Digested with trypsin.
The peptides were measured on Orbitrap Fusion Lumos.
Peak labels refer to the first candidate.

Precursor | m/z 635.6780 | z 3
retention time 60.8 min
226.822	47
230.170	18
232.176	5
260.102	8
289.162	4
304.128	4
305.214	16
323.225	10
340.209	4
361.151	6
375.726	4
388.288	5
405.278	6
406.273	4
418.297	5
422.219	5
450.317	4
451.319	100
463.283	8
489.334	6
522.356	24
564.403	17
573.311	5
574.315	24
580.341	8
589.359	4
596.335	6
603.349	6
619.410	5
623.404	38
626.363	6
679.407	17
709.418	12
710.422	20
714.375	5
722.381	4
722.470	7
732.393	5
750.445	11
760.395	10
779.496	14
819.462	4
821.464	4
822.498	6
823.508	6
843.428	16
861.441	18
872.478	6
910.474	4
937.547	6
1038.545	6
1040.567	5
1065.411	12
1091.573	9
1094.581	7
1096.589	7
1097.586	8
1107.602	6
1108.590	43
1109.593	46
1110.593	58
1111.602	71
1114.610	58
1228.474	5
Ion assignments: tag ion 305.214; a1 405.278; y1 451.319; y2 522.356; b2 580.341; y3 619.410; b3 679.407; b4 750.445; b5 910.474
Suggested sequence: [TMTpro]-QFVAC[Carbamidomethyl]QM[Oxidation]TPAK[TMTpro] - 0.99
PTMs: a TMTpro tag on the N-terminus, carbamidomethylation on C5, oxidation on M7 and a TMTpro tag on K11
Precursor mass error: -1.2 ppm
Matched intensity: 21%
Bond coverage: 7 of 10
Neutral mass: 1904.012 Da
Order taken from the database: Q1-F2, Q6-T8